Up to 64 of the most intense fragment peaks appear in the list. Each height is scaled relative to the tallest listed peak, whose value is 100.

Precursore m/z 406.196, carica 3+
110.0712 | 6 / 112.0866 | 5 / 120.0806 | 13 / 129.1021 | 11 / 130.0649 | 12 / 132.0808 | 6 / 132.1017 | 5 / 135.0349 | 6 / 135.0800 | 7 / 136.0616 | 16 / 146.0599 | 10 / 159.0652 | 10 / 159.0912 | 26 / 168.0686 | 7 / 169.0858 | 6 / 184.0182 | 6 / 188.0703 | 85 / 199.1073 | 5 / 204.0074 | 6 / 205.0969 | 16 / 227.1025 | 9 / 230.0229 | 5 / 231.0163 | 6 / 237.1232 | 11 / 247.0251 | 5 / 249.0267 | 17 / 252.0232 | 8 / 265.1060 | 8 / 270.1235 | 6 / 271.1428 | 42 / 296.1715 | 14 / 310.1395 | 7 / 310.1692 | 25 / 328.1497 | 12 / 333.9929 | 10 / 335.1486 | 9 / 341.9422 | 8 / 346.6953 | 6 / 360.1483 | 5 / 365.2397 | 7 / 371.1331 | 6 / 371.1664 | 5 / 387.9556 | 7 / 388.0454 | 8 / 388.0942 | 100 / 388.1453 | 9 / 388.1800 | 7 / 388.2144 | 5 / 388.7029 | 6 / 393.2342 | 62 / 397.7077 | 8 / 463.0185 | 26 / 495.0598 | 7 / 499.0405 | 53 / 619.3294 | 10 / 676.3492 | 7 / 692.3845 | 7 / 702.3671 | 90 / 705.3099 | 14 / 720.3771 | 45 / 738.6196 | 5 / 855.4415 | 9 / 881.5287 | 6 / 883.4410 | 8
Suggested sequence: RVHPETYEW
Estimated probability: 99%
Elemental formula: C56H77N15O16
Theoretical neutral mass: 1215.5673 Da
Matched intensity: 35%
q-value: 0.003
Stretches of unproven order: R1-H3, P4-E5
Ion assignments: y1 205.0969; b3 393.2342; b5 619.3294; b5^2 310.1692; b6 720.3771; b7 883.4410; b2-NH3^2 120.0806; b6-H2O 702.3671; a3 365.2397; a6 692.3845; a7 855.4415; PET-H2O internal 310.1395; PET internal 328.1497; imm H 110.0712; imm R-NH3 112.0866; imm W 159.0912

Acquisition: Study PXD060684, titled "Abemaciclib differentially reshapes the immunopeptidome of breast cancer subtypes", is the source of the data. The sample originates from Homo sapiens. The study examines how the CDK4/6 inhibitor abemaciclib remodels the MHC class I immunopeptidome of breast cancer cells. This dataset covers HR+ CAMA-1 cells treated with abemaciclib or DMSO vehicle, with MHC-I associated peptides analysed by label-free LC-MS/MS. No protease was used to prepare these peptides. Instrument = LTQ FT.